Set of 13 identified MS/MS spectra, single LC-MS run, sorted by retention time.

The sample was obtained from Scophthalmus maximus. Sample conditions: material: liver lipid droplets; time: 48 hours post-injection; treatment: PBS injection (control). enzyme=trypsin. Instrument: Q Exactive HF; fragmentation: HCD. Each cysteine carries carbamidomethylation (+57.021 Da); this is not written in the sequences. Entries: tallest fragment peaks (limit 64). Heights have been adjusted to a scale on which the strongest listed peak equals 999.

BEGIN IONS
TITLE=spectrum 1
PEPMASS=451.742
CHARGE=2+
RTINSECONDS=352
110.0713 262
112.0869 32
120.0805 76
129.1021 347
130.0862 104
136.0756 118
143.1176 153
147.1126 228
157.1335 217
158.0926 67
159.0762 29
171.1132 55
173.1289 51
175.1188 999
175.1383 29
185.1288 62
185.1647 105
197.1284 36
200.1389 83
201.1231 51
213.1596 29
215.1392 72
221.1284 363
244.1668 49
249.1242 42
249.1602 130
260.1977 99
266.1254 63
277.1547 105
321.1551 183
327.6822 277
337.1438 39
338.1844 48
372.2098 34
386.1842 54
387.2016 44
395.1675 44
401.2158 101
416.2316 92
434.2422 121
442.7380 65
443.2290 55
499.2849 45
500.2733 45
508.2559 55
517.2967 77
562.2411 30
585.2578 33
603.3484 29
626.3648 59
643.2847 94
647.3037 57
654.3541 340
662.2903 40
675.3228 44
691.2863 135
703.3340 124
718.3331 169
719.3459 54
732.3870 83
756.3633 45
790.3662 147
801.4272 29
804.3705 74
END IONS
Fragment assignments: 110.0713 imm. H | 120.0805 imm. F | 129.1021 y1-H2O | 130.0862 y1-NH3 | 147.1126 y1 | 221.1284 a2 | 249.1242 b2 | 260.1977 y2 | 327.6822 y5++ | 372.2098 y3-NH3 | 386.1842 b3 | 395.1675 internal HQE | 401.2158 y6++ | 442.7380 parent-H2O++ | 443.2290 parent-NH3++ | 499.2849 y4-H2O | 500.2733 y4-NH3 | 517.2967 y4 | 643.2847 b5 | 654.3541 y5 | 756.3633 b6 | 801.4272 y6
Proposed peptides: {"TFHQELK": "very likely, 95%"}

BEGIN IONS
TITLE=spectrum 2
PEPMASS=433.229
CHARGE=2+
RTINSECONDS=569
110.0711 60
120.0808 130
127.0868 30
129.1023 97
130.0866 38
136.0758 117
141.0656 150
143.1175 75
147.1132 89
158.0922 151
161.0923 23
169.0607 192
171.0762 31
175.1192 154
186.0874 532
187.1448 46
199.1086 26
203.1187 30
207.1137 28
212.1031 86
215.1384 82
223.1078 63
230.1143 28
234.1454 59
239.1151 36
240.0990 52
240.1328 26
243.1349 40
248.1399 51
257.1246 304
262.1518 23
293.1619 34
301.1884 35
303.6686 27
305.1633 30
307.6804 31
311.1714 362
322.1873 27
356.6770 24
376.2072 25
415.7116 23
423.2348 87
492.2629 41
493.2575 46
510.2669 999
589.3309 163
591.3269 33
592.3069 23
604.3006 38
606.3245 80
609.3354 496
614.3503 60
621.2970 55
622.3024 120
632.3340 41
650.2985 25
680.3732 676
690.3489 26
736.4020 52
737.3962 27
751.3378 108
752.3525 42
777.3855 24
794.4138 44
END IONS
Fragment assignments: 120.0808 imm. F | 158.0922 a2 | 169.0607 b2-NH3 | 175.1192 y1 | 186.0874 b2 | 239.1151 b3-H2O | 240.0990 b3-NH3 | 257.1246 b3 | 305.1633 y2-NH3 | 322.1873 y2 | 423.2348 y3 | 510.2669 y4 | 591.3269 y5-H2O | 592.3069 y5-NH3 | 609.3354 y5 | 680.3732 y6 | 777.3855 y7-NH3 | 794.4138 y7
Proposed peptides: {"ANAVSTFR": "near certain, 99%"}

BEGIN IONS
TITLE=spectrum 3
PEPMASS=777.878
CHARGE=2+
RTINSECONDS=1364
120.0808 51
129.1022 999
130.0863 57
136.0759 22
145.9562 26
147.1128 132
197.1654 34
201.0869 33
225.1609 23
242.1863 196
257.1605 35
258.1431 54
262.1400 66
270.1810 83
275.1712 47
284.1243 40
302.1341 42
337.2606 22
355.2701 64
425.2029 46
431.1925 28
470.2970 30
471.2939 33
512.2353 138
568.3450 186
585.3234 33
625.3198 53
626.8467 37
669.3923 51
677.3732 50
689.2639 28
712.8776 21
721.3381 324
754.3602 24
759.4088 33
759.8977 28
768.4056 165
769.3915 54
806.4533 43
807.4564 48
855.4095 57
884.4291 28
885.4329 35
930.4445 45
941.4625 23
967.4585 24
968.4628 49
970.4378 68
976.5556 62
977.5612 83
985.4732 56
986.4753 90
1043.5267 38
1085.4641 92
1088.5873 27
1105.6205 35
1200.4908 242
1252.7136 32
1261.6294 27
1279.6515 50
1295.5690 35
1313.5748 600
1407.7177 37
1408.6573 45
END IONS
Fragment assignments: 129.1022 y1-H2O | 130.0863 y1-NH3 | 136.0759 imm. Y | 147.1128 y1 | 225.1609 b2-NH3 | 242.1863 b2 | 262.1400 y2 | 337.2606 b3-H2O | 355.2701 b3 | 425.2029 y3 | 470.2970 b4 | 512.2353 y4 | 585.3234 b5 | 625.3198 y5 | 721.3381 y12++ | 754.3602 y6 | 855.4095 y7 | 930.4445 b8 | 970.4378 y8 | 1043.5267 b9 | 1085.4641 y9 | 1200.4908 y10 | 1295.5690 y11-H2O | 1313.5748 y11 | 1408.6573 b12
Proposed peptides: {"IKLDDDTEISYDK": "near certain, 99%"}

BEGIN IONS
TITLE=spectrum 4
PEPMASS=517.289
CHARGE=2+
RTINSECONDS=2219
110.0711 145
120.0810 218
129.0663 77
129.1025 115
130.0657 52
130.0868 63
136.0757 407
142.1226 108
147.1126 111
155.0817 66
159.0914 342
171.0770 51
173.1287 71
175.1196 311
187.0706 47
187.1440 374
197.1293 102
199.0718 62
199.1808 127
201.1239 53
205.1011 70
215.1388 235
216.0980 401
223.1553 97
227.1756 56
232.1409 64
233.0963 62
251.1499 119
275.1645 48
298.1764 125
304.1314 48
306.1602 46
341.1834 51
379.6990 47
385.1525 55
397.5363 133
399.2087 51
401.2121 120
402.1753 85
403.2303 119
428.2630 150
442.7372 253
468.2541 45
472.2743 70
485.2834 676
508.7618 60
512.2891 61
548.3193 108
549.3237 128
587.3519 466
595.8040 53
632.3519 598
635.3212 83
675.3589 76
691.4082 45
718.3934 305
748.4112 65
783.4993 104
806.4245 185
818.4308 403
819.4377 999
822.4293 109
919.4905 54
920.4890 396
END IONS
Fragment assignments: 175.1196 y1 | 187.1440 a2 | 197.1293 b2-H2O | 215.1388 b2 | 298.1764 b3-H2O | 304.1314 internal TMA | 403.2303 y3 | 587.3519 y5 | 718.3934 y6 | 819.4377 y7 | 920.4890 y8
Proposed peptides: {"ITTMAILDR": "near certain, 98%"}
Probably co-isolated: TNWFGPVGR, charge 2, m/z 517.26; its peaks: 216.0980 b2 | 232.1409 y2 | 402.1753 b3 | 428.2630 y4 | 485.2834 y5 | 632.3519 y6 | 818.4308 y7

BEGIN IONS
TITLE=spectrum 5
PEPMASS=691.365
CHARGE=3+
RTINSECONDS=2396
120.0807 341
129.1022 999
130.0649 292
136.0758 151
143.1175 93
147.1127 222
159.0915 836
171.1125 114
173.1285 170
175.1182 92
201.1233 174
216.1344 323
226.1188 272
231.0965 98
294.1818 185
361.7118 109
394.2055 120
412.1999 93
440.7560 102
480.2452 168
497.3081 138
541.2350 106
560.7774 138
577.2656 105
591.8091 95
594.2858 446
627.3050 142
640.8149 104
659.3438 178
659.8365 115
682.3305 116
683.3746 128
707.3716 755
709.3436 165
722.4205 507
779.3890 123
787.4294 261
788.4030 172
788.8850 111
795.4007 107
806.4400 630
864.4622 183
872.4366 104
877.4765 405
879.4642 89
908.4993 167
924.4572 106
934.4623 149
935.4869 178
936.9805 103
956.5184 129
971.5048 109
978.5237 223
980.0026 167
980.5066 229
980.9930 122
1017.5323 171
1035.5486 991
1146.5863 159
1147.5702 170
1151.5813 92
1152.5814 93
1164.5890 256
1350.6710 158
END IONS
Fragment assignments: 120.0807 imm. F | 129.1022 y1-H2O | 143.1175 internal AV-CO | 147.1127 y1 | 159.0915 imm. W | 171.1125 internal AV | 173.1285 a2 | 201.1233 b2 | 216.1344 internal SK | 226.1188 internal PQ | 294.1818 y2 | 361.7118 b7++ | 394.2055 internal PAPQ | 412.1999 internal PQW | 480.2452 y4 | 497.3081 b5 | 577.2656 y5-NH3 | 594.2858 y5 | 707.3716 y6 | 722.4205 b7 | 779.3890 y14-H2O++ | 806.4400 y7 | 872.4366 y16++ | 877.4765 y8 | 908.4993 b8 | 978.5237 y9 | 980.0026 y18++ | 980.5066 y18++ M+1 | 1017.5323 y10-H2O | 1035.5486 y10 | 1146.5863 y11-H2O | 1147.5702 y11-NH3 | 1164.5890 y11 | 1350.6710 y12
Proposed peptides: {"ISKPAPQWEGTAVINGEFK": "near certain, 99%"}

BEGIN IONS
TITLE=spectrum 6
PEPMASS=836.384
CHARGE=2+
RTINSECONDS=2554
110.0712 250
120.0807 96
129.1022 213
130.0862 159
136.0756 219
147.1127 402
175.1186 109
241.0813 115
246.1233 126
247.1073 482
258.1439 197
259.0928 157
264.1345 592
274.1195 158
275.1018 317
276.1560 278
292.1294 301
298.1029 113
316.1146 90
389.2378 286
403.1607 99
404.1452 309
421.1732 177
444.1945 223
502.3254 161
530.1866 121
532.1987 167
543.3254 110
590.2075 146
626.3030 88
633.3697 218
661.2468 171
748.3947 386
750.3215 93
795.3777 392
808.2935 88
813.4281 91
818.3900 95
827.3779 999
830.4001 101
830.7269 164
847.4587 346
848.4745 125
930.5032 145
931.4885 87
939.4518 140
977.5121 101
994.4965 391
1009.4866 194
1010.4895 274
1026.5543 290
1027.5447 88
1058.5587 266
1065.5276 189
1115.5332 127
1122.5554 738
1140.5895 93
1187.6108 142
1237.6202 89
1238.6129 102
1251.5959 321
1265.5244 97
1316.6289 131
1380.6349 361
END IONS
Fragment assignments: 129.1022 y1-H2O | 130.0862 y1-NH3 | 136.0756 imm. Y | 147.1127 y1 | 241.0813 internal EE-H2O | 258.1439 y2-H2O | 259.0928 internal EE | 264.1345 a2 | 274.1195 b2-H2O | 275.1018 b2-NH3 | 276.1560 y2 | 292.1294 b2 | 298.1029 internal EEG-H2O | 316.1146 internal EEG | 389.2378 y3 | 403.1607 b3-H2O | 404.1452 b3-NH3 | 421.1732 b3 | 502.3254 y4 | 532.1987 b4-H2O | 590.2075 b5-NH3 | 626.3030 y11++ | 633.3697 y5 | 661.2468 b6-NH3 | 748.3947 y6 | 808.2935 b7-NH3 | 827.3779 parent-H2O++ | 847.4587 y7 | 930.5032 y8-CH4SO | 994.4965 y8 | 1058.5587 y10-CH4SO | 1065.5276 y9 | 1122.5554 y10 | 1251.5959 y11 | 1265.5244 b11-H2O | 1380.6349 y12
Proposed peptides: {"QYEEGAM(ox)VDMLLEK": "near certain, 99%"}

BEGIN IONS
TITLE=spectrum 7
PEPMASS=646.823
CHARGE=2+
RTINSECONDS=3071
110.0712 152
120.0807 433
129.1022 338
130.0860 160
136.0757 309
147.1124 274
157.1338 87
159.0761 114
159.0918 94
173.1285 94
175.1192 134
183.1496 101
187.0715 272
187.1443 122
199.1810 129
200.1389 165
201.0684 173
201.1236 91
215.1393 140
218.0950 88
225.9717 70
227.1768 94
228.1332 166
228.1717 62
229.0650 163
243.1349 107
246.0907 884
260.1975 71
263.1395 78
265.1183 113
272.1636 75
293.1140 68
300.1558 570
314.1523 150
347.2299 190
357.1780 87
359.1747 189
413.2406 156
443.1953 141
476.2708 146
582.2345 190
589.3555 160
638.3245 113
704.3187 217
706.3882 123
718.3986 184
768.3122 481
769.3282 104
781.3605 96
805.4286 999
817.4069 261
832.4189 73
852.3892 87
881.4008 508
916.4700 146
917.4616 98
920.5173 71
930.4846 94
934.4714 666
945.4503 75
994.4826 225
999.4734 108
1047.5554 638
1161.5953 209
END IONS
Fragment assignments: 129.1022 y1-H2O | 130.0860 y1-NH3 | 147.1124 y1 | 173.1285 internal SL-CO | 200.1389 internal NL-CO | 201.1236 internal SL | 215.1393 internal LE-CO | 218.0950 a2 | 228.1332 internal NL | 229.0650 b2-NH3 | 243.1349 internal LE | 246.0907 b2 | 260.1975 y2 | 347.2299 y3 | 357.1780 internal NLE | 359.1747 b3 | 476.2708 y4 | 589.3555 y5 | 718.3986 y6 | 805.4286 y7 | 916.4700 y8-H2O | 934.4714 y8 | 1047.5554 y9 | 1161.5953 y10
Proposed peptides: {"MNLESEIESLK": "near certain, 99%"}

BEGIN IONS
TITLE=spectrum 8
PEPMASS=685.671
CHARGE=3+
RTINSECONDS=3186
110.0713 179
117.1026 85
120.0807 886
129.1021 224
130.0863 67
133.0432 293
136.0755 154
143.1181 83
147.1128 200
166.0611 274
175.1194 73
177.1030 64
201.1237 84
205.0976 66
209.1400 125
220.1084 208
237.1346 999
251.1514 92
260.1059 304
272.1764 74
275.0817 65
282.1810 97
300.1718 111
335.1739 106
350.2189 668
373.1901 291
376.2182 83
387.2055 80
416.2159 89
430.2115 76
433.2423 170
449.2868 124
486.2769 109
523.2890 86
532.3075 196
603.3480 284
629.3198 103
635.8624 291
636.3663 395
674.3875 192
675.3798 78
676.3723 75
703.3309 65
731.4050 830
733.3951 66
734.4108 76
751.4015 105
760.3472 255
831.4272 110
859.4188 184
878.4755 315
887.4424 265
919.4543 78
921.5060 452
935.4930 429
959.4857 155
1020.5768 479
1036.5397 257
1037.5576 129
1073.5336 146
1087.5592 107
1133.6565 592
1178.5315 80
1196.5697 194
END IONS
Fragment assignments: 120.0807 imm. F | 129.1021 y1-H2O | 130.0863 y1-NH3 | 133.0432 imm. C(cam) | 147.1128 y1 | 201.1237 y2-NH3 | 260.1059 b2 | 275.0817 internal GCG | 373.1901 b3 | 387.2055 internal CLL | 416.2159 y4-NH3 | 433.2423 y4 | 486.2769 b4 | 532.3075 y5 | 603.3480 y6 | 674.3875 y7 | 703.3309 b6 | 731.4050 y8 | 760.3472 b7 | 831.4272 a8 | 859.4188 b8 | 878.4755 y9 | 935.4930 y10 | 1036.5397 y11 | 1196.5697 y12
Proposed peptides: {"VCLLGCGVCTGFGAAVNTAK": "very likely, 90%"}
Probably co-isolated: VHLVGIDIFTQK, charge 2, m/z 685.40; its peaks: 237.1346 b2 | 350.2189 b3 | 376.2182 y3 | 449.2868 b4 | 523.2890 y4 | 751.4015 y6 | 921.5060 y8 | 1020.5768 y9 | 1133.6565 y10

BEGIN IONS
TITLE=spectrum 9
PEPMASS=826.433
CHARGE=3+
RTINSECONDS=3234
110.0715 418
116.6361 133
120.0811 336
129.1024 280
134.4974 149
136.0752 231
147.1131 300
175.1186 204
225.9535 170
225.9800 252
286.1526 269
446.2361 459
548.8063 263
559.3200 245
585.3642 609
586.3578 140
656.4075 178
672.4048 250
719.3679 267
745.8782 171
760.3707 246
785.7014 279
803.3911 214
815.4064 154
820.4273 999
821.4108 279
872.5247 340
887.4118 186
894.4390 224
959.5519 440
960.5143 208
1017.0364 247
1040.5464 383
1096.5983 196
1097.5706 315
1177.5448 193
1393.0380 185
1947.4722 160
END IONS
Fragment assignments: 110.0715 imm. H | 175.1186 y1 | 286.1526 b2 | 446.2361 y4 | 548.8063 y10++ | 559.3200 y5 | 672.4048 y6 | 719.3679 y13++ | 803.3911 b14++ | 820.4273 parent-H2O+++ | 872.5247 y8 | 894.4390 b16-H2O++ | 959.5519 y9 | 1040.5464 b9 | 1096.5983 y10
Proposed peptides: {"ERPWSAILSPEDHSSLIIPSSR": "very likely, 90%"}

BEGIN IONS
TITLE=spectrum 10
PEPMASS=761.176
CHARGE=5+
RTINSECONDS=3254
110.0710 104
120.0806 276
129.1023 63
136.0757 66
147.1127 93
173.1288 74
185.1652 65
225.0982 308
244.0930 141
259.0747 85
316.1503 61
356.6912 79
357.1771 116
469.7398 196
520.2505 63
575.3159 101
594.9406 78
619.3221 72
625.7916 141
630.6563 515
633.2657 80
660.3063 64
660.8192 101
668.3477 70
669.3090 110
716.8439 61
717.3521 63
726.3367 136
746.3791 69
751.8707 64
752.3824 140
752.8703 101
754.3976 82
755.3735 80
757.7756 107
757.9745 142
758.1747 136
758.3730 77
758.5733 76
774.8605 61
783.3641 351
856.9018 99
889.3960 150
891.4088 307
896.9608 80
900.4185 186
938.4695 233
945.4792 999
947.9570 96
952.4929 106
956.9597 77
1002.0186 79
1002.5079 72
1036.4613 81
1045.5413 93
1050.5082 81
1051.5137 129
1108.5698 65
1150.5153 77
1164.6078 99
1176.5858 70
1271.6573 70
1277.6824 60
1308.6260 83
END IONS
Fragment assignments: 110.0710 imm. H | 120.0806 imm. F | 136.0757 imm. Y | 225.0982 b2 | 316.1503 internal SLD | 356.6912 y6++ | 469.7398 y8++ | 520.2505 internal PGVEH | 575.3159 y5 | 619.3221 internal PGVEHV | 625.7916 b13++ | 630.6563 y17+++ | 660.3063 b14-H2O++ | 668.3477 y18+++ | 669.3090 b14++ | 716.8439 b15-H2O++ | 717.3521 b15-H2O++ M+1 | 746.3791 y20+++ | 754.3976 y13++ | 757.7756 parent-NH3^5 | 757.9745 parent-NH3^5 M+1 | 758.1747 parent-NH3^5 M+2 | 758.3730 parent-NH3^5 M+3 | 774.8605 b16-NH3++ | 783.3641 b16++ | 856.9018 b17++ | 891.4088 b18-H2O++ | 896.9608 y16++ | 900.4185 b18++ | 938.4695 y8 | 945.4792 y17++ | 947.9570 b19-H2O++ | 956.9597 b19++ | 1002.0186 y18++ | 1045.5413 y19++ | 1108.5698 y10 | 1176.5858 y21++ | 1271.6573 y11
Proposed peptides: {"SHSDGKPNGPSSVSLDFSLPGVEHVYGIPEHADTLR": "very likely, 90%"}

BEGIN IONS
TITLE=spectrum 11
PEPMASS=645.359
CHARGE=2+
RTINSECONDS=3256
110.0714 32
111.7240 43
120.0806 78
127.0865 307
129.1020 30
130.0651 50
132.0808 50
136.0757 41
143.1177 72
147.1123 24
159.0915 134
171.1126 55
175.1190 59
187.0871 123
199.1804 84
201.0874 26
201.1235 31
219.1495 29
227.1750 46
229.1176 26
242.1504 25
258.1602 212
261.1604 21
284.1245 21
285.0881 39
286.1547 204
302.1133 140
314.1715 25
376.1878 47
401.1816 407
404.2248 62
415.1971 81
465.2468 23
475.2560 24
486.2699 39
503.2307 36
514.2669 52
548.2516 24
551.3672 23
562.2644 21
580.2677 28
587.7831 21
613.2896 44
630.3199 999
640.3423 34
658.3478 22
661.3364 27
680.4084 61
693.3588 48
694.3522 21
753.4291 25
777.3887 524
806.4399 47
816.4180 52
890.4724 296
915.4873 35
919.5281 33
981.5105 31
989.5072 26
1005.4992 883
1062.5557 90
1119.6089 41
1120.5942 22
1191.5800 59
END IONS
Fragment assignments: 120.0806 imm. F | 129.1020 y1-H2O | 143.1177 a2 | 147.1123 y1 | 171.1126 b2 | 242.1504 b3 | 465.2468 y4 | 562.2644 y5-H2O | 580.2677 y5 | 693.3588 y6 | 806.4399 y7 | 919.5281 y8 | 1119.6089 y10
Proposed peptides: {"AVAELILDGNFK": "very likely, 90%"}
Probably co-isolated: VWDLFPETQR, charge 2, m/z 645.83; its peaks: 175.1190 y1 | 286.1547 b2 | 401.1816 b3 | 404.2248 y3 | 514.2669 b4 | 630.3199 y5 | 661.3364 b5 | 777.3887 y6 | 890.4724 y7 | 1005.4992 y8 | 1191.5800 y9

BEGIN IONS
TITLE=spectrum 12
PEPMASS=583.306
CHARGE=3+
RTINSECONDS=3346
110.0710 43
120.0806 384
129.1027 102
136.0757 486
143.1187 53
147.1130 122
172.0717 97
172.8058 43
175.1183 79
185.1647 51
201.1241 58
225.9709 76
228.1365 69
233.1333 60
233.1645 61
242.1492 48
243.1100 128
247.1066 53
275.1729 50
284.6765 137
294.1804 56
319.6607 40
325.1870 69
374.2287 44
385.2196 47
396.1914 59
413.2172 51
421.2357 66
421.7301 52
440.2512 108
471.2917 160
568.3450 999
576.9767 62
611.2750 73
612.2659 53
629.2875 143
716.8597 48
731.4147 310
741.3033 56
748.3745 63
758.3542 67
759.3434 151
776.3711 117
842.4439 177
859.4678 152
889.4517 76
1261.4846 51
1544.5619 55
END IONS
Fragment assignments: 120.0806 imm. F | 129.1027 y1-H2O | 136.0757 imm. Y | 147.1130 y1 | 172.0717 b2 | 228.1365 internal VQ | 242.1492 internal IQ | 243.1100 b3 | 275.1729 y2 | 284.6765 y5++ | 294.1804 internal PPV | 325.1870 internal PVQ | 385.2196 a5 | 396.1914 b5-NH3 | 413.2172 b5 | 421.7301 y7-NH3++ | 471.2917 y4 | 568.3450 y5 | 611.2750 b7-H2O | 612.2659 b7-NH3 | 629.2875 b7 | 731.4147 y6 | 758.3542 b8-H2O | 759.3434 b8-NH3 | 776.3711 b8 | 842.4439 y7-NH3 | 859.4678 y7 | 889.4517 b9
Proposed peptides: {"NGAGLTDFIQYPPVQK": "near certain, 99%"}

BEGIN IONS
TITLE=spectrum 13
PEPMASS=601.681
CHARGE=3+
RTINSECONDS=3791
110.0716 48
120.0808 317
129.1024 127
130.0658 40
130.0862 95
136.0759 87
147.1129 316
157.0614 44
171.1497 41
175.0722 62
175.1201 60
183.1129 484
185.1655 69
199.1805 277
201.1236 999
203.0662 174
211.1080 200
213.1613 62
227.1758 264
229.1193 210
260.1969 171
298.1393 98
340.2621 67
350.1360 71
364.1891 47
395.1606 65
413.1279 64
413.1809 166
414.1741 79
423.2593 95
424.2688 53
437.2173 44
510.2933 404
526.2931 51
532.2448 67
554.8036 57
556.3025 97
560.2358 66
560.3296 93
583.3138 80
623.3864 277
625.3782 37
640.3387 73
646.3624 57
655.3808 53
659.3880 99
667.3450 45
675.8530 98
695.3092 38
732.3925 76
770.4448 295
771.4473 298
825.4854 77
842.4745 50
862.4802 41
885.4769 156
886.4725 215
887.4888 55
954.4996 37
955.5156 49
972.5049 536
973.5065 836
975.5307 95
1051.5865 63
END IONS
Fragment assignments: 110.0716 imm. H | 175.1201 y1 | 199.1805 a2 | 227.1758 b2 | 340.2621 b3 | 526.2931 y9++ | 554.8036 y10++ | 556.3025 y4 | 583.3138 y11++ | 640.3387 y12++ | 655.3808 y5 | 667.3450 y13-NH3++ | 675.8530 y13++ | 732.3925 y14++ | 825.4854 y7 | 1051.5865 y9
Proposed peptides: {"LIILANGGPEGLVHIMR": "near certain, 99%"}
Probably co-isolated: EVSDFLSYLK, charge 2, m/z 600.81; its peaks: 147.1129 y1 | 229.1193 b2 | 260.1969 y2 | 510.2933 y4 | 770.4448 y6 | 885.4769 y7 | 972.5049 y8